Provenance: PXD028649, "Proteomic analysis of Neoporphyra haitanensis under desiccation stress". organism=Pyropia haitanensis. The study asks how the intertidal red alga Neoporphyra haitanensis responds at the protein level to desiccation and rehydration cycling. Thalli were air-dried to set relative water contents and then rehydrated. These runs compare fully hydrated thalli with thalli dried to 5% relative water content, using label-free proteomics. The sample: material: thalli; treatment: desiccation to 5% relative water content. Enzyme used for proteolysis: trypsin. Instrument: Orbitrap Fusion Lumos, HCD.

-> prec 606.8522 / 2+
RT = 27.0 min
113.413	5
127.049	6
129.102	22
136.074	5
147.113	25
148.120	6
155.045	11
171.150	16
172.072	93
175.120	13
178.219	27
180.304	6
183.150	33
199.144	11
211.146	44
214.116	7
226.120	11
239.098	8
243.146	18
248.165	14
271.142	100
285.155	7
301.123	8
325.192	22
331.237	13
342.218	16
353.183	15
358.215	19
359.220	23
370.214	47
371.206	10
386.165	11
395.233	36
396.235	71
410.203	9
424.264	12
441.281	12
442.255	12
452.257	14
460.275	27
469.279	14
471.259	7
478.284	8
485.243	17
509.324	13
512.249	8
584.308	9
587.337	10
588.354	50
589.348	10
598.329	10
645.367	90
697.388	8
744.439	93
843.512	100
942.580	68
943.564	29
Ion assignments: none made
Potential peptides: none found